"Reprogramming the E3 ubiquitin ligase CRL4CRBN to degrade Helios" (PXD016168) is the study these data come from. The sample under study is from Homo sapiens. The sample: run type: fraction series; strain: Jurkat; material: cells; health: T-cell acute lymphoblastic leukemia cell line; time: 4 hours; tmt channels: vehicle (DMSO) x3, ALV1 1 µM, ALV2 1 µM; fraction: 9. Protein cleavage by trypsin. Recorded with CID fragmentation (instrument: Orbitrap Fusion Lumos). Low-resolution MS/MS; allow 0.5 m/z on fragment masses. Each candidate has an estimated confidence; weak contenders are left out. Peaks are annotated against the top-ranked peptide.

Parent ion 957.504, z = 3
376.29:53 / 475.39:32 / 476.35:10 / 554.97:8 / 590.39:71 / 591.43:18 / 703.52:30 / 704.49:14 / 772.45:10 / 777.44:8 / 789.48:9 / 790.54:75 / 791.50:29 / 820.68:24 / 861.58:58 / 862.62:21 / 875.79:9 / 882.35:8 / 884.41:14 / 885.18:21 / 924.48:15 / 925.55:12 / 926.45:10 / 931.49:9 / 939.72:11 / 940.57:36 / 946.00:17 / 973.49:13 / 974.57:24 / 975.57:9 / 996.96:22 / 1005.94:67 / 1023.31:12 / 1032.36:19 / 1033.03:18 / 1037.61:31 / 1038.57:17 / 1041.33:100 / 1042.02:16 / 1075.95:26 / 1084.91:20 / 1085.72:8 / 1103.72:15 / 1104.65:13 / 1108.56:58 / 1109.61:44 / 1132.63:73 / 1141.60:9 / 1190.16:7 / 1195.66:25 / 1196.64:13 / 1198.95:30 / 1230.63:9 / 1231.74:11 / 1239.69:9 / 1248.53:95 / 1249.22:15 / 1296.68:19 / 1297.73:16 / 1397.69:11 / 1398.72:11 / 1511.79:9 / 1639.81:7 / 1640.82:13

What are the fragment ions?
376.29 is y1; 475.39 is y2; 476.35 is y2 13C; 554.97 is b8²⁺; 590.39 is y3; 591.43 is y3 13C; 703.52 is y4; 704.49 is y4 13C; 772.45 is y5-H2O; 777.44 is b5; 790.54 is y5; 791.50 is y5 13C; 820.68 is b13²⁺; 861.58 is y6; 862.62 is y6 13C; 882.35 is y14²⁺; 884.41 is b14²⁺; 924.48 is b6; 1005.94 is b16²⁺; 1037.61 is b7; 1038.57 is b7 13C; 1041.33 is b17²⁺; 1084.91 is b18²⁺; 1103.72 is y8; 1108.56 is b8; 1109.61 is b8 13C; 1195.66 is b9; 1196.64 is b9 13C; 1198.95 is b20²⁺; 1231.74 is y9; 1248.53 is b21²⁺; 1296.68 is b10; 1297.73 is b10 13C; 1397.69 is b11; 1398.72 is b11 13C; 1511.79 is b12; 1639.81 is b13

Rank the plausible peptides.
[+229.1629]-AQM[+15.9949]SNFLASTTNQQEIASLDVK[+229.1629]
Posterior probability: 99%

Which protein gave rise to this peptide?
SWI/SNF-related matrix-associated actin-dependent regulator of chromatin subfamily D member 2 (SMARCD2, Q92925), residues 418 to 439.

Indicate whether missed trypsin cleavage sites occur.
It has none.

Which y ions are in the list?
y1, y2, y3, y4, y5, y6, y8, y9 and y14.

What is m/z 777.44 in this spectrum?
The ion b5 accounts for m/z 777.44: the first 5 residues (AQMSN), charge 1+.